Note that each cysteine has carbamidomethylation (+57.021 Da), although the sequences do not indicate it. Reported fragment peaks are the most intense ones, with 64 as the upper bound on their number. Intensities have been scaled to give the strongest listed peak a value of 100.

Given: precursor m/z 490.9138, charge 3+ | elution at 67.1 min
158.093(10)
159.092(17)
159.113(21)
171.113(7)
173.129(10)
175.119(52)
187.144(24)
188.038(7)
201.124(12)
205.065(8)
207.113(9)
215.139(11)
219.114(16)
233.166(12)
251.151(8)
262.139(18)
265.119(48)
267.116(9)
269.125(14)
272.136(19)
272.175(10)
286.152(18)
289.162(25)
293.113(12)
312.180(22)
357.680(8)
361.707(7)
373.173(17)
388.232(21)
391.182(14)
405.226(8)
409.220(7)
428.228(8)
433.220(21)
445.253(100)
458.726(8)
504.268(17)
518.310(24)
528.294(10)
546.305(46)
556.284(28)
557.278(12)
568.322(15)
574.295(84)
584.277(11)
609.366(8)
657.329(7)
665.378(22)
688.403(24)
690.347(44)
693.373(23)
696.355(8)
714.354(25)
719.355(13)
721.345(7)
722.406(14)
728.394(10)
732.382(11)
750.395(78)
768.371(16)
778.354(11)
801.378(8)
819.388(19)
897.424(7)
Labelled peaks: 175.119 = y(1), 289.162 = y(2), 388.232 = y(3), 445.253 = y(4), 574.295 = y(5), 778.354 = y(7), 286.152 = b(2), 433.220 = b(3), 546.305 = b(4), 693.373 = b(5), 750.395 = b(6), 897.424 = b(7), 158.093 = y(1)-NH3, 272.136 = y(2)-NH3, 428.228 = y(4)-NH3, 556.284 = y(5)-H2O, 657.329 = y(6)-CH4SO, 714.354 = y(7)-CH4SO, 269.125 = b(2)-NH3, 528.294 = b(4)-H2O, 732.382 = b(6)-H2O, 405.226 = a(3), 518.310 = a(4), 665.378 = a(5), 205.065 = int. GM(ox)
Peptide call: ERFLFGM(ox)EGVNR [very strong]
Calculated mass: 1469.7085 Da; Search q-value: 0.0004

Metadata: The digestion used trypsin. Source instrument: Q Exactive.